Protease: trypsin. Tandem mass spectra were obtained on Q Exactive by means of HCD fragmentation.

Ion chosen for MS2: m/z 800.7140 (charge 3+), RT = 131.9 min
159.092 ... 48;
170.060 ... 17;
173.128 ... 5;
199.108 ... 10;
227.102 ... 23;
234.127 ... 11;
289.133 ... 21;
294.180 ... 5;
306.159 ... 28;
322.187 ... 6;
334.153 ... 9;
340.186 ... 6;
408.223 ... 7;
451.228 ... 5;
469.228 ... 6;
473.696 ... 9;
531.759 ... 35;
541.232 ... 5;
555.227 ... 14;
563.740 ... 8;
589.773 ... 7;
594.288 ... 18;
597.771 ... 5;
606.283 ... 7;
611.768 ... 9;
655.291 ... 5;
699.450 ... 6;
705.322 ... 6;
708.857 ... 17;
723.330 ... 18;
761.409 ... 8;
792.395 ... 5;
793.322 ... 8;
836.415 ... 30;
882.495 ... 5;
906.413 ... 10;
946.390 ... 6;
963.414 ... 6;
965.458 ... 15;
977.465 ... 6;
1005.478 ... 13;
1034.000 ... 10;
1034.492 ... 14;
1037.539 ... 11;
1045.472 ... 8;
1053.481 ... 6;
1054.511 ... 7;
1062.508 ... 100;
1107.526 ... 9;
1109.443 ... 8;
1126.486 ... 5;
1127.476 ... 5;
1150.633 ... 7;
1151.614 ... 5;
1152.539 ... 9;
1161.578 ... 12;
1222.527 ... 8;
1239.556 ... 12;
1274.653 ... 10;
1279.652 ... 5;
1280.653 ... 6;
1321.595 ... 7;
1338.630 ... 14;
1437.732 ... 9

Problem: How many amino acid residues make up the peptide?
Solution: It contains 19 residues.

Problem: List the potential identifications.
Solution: WFNTNYHYLVPELEGENFK
Assignment confidence: 99%
Other candidates: -

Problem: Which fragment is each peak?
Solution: W immonium = 159.092, PE-CO internal = 199.108, PE internal = 227.102, y5-NH3++ = 289.133, y2+ = 294.180, a2+ = 306.159, b2+ = 334.153, PEL internal = 340.186, y3+ = 408.223, PELE internal = 469.228, b7-NH3++ = 473.696, y9++ = 531.759, b8-NH3++ = 555.227, b8++ = 563.740, y5+ = 594.288, b9-NH3++ = 611.768, PELEGE internal = 655.291, y6-H2O+ = 705.322, y6+ = 723.330, y7+ = 836.415, b7-NH3+ = 946.390, b7+ = 963.414, y8+ = 965.458, y17++ = 1034.000, y17++ isotope = 1034.492, y9-NH3+ = 1045.472, y9+ = 1062.508, y18++ = 1107.526, b8-NH3+ = 1109.443, b8+ = 1126.486, y10+ = 1161.578, b9-NH3+ = 1222.527, b9+ = 1239.556, y11+ = 1274.653, b10-NH3+ = 1321.595, b10+ = 1338.630, y12+ = 1437.732